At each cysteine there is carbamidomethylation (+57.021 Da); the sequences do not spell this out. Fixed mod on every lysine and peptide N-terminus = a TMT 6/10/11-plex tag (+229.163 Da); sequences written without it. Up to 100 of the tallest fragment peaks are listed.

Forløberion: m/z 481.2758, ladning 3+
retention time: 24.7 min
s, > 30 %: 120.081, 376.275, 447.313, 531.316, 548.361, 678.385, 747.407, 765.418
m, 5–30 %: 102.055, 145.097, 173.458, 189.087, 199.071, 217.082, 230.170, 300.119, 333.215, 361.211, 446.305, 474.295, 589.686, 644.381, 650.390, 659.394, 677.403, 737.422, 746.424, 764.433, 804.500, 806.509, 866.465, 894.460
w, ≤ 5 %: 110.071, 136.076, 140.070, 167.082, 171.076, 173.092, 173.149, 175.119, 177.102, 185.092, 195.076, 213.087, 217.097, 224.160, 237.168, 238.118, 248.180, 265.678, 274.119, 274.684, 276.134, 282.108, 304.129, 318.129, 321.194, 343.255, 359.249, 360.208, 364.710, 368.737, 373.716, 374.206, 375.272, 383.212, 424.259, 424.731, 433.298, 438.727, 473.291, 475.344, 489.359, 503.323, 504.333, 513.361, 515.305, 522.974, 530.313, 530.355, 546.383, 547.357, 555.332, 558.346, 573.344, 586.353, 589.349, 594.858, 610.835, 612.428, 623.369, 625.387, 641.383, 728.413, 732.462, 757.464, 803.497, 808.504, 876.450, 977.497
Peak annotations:
376.275,y1+ +K
447.313,y2+ +A
224.160,y2++
548.361,y3+ +T
274.684,y3++
677.403,y4+ +E
764.433,y5+ +S
361.211,b1+ +M
474.295,b2+ +I
531.316,b3+ +G
678.385,b4+ +F
765.418,b5+ +S
894.460,b6+ +E
359.249,y1-NH3+
530.355,y3-H2O+
265.678,y3-H2O++
659.394,y4-H2O+
746.424,y5-H2O+
373.716,y5-H2O++
374.206,y5-NH3++
747.407,b5-H2O+
876.450,b6-H2O+
977.497,b7-H2O+
333.215,a1+
446.305,a2+
503.323,a3+
650.390,a4+
737.422,a5+
866.465,a6+
145.097,internal-TA-CO
173.092,internal-TA
189.087,internal-SE-CO
199.071,internal-SE-H2O
217.082,internal-SE
300.119,internal-SET-H2O
318.129,internal-SET
102.055,immonium E
120.081,immonium F
230.170,tag ion
Proposed sequence: MIGFSETAK
ID confidence: 0.99
Mods: only the fixed ones | Chemical formula: C59[13C]8H110N12[15N]2O18S | Intensity explained: 81% | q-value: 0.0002 | Protein: Vesicle-fusing ATPase (NSF, P46459) | Protein positions: 573-581 | Species: Homo sapiens | Precursor neutral mass: 1440.806 Da | Residues whose order the peaks leave open: none

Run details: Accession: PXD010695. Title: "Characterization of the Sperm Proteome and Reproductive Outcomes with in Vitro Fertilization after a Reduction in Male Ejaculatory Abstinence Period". The specimen is from Homo sapiens. Protein cleavage by trypsin. Peptides were fragmented with HCD and the spectra were recorded on Orbitrap Fusion.